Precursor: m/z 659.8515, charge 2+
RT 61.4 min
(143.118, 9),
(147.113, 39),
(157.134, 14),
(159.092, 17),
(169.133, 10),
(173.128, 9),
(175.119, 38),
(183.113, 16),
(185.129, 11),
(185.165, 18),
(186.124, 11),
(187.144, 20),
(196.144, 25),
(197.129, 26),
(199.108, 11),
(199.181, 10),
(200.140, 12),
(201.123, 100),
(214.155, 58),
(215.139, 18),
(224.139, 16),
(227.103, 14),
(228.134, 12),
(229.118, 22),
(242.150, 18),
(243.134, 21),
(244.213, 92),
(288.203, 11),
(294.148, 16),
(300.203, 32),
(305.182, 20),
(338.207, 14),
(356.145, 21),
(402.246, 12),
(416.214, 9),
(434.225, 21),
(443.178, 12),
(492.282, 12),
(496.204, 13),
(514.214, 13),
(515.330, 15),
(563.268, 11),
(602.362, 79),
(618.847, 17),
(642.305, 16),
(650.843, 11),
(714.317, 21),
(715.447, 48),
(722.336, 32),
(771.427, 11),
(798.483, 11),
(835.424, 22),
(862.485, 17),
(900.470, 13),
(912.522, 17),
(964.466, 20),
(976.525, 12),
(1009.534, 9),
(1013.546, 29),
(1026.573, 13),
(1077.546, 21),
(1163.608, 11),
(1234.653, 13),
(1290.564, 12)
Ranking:
1. QIIELGLEEM[+15.9949]K (confident)
Modified residues: oxidation on M10; Calculated mass: 1317.6850 Da; Precursor mass error: +2.6 ppm; Explained intensity: 24%; Backbone bonds with an ion: 6 of 10; Organism: Entamoeba histolytica; Observed mass: 1317.688 Da; Order not fixed by the main ion series: Q1-I2, G6-E9
Ions assigned: 147.113 [y1] | 214.155 [a2] | 224.139 [b2-H2O] | 242.150 [b2] | 294.148 [y2] | 338.207 [b3-NH3] | 650.843 [precursor-H2O++] | 722.336 [y6] | 771.427 [y7-CH4SO] | 835.424 [y7] | 900.470 [y8-CH4SO] | 964.466 [y8] | 1013.546 [y9-CH4SO] | 1077.546 [y9]

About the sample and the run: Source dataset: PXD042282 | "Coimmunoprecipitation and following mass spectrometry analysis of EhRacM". The material is from Entamoeba histolytica HM-1:IMSS. Sample conditions: strain: HM-1:IMSS; material: trophozoites; genotype: HA-EhRacM overexpression; treatment: DSP crosslinking; medium: BIS medium; extract: anti-HA co-immunoprecipitation eluate. Protease for the digest: trypsin. The mass spectrometer was Orbitrap Fusion Lumos.